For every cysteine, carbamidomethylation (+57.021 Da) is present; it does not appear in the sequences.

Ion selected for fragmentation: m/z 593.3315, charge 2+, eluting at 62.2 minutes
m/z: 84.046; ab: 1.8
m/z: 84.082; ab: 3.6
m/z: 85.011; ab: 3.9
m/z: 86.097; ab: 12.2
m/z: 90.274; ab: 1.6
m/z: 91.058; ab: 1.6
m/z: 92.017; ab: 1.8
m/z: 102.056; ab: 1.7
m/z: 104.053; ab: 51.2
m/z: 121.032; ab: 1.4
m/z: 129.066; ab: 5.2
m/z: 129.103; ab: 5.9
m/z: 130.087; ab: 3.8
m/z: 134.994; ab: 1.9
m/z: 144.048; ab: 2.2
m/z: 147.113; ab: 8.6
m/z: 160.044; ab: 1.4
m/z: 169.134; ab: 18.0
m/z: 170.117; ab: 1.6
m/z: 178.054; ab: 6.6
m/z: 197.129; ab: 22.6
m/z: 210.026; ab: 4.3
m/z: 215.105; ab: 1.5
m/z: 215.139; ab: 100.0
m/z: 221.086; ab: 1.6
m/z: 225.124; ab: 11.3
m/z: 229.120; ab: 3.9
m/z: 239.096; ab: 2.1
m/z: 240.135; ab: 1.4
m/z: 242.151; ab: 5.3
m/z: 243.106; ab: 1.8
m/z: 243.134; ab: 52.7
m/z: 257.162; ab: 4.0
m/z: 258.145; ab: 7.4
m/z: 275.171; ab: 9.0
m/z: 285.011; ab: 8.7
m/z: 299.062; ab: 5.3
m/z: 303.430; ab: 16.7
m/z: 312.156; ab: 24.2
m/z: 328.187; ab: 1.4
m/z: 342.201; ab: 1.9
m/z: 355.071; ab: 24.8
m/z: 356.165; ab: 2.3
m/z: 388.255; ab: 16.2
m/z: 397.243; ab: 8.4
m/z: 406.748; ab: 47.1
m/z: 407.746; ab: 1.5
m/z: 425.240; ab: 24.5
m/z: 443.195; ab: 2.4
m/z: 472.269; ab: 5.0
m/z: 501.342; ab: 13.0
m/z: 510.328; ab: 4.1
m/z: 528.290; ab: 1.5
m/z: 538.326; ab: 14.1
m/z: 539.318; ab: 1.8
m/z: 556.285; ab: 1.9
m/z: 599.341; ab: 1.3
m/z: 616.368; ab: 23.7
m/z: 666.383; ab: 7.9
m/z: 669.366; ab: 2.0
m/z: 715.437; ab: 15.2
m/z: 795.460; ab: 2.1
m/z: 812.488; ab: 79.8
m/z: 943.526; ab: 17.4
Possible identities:
  EIMPVDILQK (prob. 0.99)
Formula: C53H92N12O16S
Error: +0.8 ppm
Explained intensity: 84%
Bond coverage: 8 of 9
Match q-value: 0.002
Protein: Serine/arginine repetitive matrix protein 2 (Dvir\GJ13409, B4LBE3)
Neutral mass: 1184.648 Da
Explained peaks:
m/z: 84.046; ab: 1.8; annotation: immonium E-H2O
m/z: 84.082; ab: 3.6; annotation: immonium K-NH3
m/z: 85.011; ab: 3.9; annotation: ?
m/z: 86.097; ab: 12.2; annotation: immonium L/I
m/z: 90.274; ab: 1.6; annotation: ?
m/z: 91.058; ab: 1.6; annotation: ?
m/z: 92.017; ab: 1.8; annotation: ?
m/z: 102.056; ab: 1.7; annotation: a1
m/z: 104.053; ab: 51.2; annotation: immonium M
m/z: 121.032; ab: 1.4; annotation: ?
m/z: 129.066; ab: 5.2; annotation: ?
m/z: 129.103; ab: 5.9; annotation: y1-H2O
m/z: 130.087; ab: 3.8; annotation: y1-NH3
m/z: 134.994; ab: 1.9; annotation: ?
m/z: 144.048; ab: 2.2; annotation: ?
m/z: 147.113; ab: 8.6; annotation: y1
m/z: 160.044; ab: 1.4; annotation: ?
m/z: 169.134; ab: 18.0; annotation: PV-CO internal
m/z: 170.117; ab: 1.6; annotation: ?
m/z: 178.054; ab: 6.6; annotation: ?
m/z: 197.129; ab: 22.6; annotation: PV internal
m/z: 210.026; ab: 4.3; annotation: ?
m/z: 215.105; ab: 1.5; annotation: VD internal
m/z: 215.139; ab: 100.0; annotation: a2
m/z: 221.086; ab: 1.6; annotation: ?
m/z: 225.124; ab: 11.3; annotation: b2-H2O
m/z: 229.120; ab: 3.9; annotation: DI internal
m/z: 239.096; ab: 2.1; annotation: ?
m/z: 240.135; ab: 1.4; annotation: ?
m/z: 242.151; ab: 5.3; annotation: LQ internal
m/z: 243.106; ab: 1.8; annotation: ?
m/z: 243.134; ab: 52.7; annotation: b2
m/z: 257.162; ab: 4.0; annotation: y2-H2O
m/z: 258.145; ab: 7.4; annotation: y2-NH3
m/z: 275.171; ab: 9.0; annotation: y2
m/z: 285.011; ab: 8.7; annotation: ?
m/z: 299.062; ab: 5.3; annotation: ?
m/z: 303.430; ab: 16.7; annotation: ?
m/z: 312.156; ab: 24.2; annotation: PVD internal
m/z: 328.187; ab: 1.4; annotation: VDI internal
m/z: 342.201; ab: 1.9; annotation: DIL internal
m/z: 355.071; ab: 24.8; annotation: ?
m/z: 356.165; ab: 2.3; annotation: b3-H2O
m/z: 388.255; ab: 16.2; annotation: y3
m/z: 397.243; ab: 8.4; annotation: ?
m/z: 406.748; ab: 47.1; annotation: y7²⁺
m/z: 407.746; ab: 1.5; annotation: ?
m/z: 425.240; ab: 24.5; annotation: PVDI internal
m/z: 443.195; ab: 2.4; annotation: MPVD internal
m/z: 472.269; ab: 5.0; annotation: y8²⁺
m/z: 501.342; ab: 13.0; annotation: y4
m/z: 510.328; ab: 4.1; annotation: ?
m/z: 528.290; ab: 1.5; annotation: ?
m/z: 538.326; ab: 14.1; annotation: PVDIL internal
m/z: 539.318; ab: 1.8; annotation: ?
m/z: 556.285; ab: 1.9; annotation: ?
m/z: 599.341; ab: 1.3; annotation: y5-NH3
m/z: 616.368; ab: 23.7; annotation: y5
m/z: 666.383; ab: 7.9; annotation: PVDILQ internal
m/z: 669.366; ab: 2.0; annotation: ?
m/z: 715.437; ab: 15.2; annotation: y6
m/z: 795.460; ab: 2.1; annotation: y7-NH3
m/z: 812.488; ab: 79.8; annotation: y7
m/z: 943.526; ab: 17.4; annotation: y8

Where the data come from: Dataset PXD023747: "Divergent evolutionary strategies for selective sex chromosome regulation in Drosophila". The biological source of the sample is Drosophila virilis. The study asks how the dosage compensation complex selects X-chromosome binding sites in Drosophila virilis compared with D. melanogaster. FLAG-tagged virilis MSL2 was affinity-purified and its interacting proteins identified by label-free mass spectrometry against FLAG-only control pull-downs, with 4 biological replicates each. Recorded for this sample: treatment: FLAG-only control pull-down; extract: anti-FLAG affinity purification, on-bead tryptic digest. For digestion, trypsin was used. Instrument = Q Exactive HF; fragmentation = HCD.